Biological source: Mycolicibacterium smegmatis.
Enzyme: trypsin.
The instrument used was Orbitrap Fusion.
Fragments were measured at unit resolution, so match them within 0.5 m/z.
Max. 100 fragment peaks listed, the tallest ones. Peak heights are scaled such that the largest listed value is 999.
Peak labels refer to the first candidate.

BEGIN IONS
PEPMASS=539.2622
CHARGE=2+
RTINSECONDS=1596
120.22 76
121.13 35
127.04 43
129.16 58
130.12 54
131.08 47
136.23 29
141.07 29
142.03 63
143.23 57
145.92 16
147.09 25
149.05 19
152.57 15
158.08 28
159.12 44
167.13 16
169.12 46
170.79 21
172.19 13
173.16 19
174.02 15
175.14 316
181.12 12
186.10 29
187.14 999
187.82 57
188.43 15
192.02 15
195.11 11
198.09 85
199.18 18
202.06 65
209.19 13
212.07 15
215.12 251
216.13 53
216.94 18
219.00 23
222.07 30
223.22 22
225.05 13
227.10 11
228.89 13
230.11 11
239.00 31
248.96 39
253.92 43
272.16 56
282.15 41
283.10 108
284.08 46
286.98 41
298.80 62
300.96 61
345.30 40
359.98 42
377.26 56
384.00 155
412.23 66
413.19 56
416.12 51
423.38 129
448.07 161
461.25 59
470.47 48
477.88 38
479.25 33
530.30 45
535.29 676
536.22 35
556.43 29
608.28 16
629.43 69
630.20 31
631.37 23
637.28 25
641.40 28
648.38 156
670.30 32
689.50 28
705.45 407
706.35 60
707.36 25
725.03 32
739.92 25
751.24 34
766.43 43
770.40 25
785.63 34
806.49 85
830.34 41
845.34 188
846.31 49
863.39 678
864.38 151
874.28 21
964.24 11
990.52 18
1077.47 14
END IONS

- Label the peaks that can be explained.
  187.14: a2, 863.39: y9, 535.29: y5, 705.45: y7, 175.14: y1, 215.12: b2, 845.34: y9-H2O, 448.07: y4, 648.38: y6, 864.38: y9 M+1, 423.38: y9-H2O(2+), 806.49: y8, 198.09: b2-NH3, 412.23: b5-H2O, 706.35: y7 M+1, 377.26: y3, 846.31: y9-H2O M+1, 345.30: a4, 536.22: y5 M+1, 158.08: y1-NH3, 770.40: b9-H2O

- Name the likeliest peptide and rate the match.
  DVGTGISASDR, probability 0.99

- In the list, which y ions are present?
  y1, y3, y4, y5, y6, y7, y8 and y9.

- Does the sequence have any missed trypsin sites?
  There are none.

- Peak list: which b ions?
  b2.